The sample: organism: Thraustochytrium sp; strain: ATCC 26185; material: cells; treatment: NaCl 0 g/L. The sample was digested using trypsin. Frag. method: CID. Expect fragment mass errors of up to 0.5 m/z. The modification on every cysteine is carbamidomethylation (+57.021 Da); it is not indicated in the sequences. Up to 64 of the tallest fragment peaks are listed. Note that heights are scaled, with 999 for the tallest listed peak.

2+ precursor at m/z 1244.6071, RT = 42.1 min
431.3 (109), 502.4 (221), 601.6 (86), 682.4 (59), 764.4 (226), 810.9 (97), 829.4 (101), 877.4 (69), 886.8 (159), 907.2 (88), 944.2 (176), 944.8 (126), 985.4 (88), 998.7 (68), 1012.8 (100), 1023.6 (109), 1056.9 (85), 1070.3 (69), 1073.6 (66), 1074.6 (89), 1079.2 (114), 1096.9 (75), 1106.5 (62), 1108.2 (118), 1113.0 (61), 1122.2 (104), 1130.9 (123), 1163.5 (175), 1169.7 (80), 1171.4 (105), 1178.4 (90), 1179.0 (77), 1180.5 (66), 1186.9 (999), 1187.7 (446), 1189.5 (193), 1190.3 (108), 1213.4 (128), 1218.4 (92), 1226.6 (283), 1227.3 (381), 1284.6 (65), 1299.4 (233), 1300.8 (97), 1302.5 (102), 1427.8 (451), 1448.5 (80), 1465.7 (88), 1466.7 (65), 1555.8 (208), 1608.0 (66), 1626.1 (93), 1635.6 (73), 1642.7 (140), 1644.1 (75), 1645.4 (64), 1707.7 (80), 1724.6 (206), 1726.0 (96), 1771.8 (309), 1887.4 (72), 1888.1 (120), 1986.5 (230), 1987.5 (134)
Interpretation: DLNSGDDESKKLYCVYVAVGQK, 99%
Modified residues: only the fixed ones
Bonds covered: 16 of 21
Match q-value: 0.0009
Precursor neutral mass: 2487.200 Da
Order taken from the database: S4-D6, C14-V15, G20-K22
Annotated peaks:
- 431.3: y4
- 502.4: y5
- 601.6: y6
- 764.4: y7
- 829.4: b8-NH3
- 877.4: y15-H2O²⁺
- 886.8: y15²⁺
- 944.2: y16²⁺
- 1023.6: y9
- 1073.6: y19²⁺
- 1079.2: b19²⁺
- 1130.9: y20²⁺
- 1169.7: y10-NH3
- 1171.4: b11-H2O
- 1186.9: y21²⁺
- 1189.5: b11
- 1284.6: b12-H2O
- 1302.5: b12
- 1427.8: y12
- 1448.5: b13-NH3
- 1465.7: b13
- 1466.7: b13 13C
- 1555.8: y13
- 1642.7: y14
- 1707.7: b15-NH3
- 1724.6: b15
- 1771.8: y15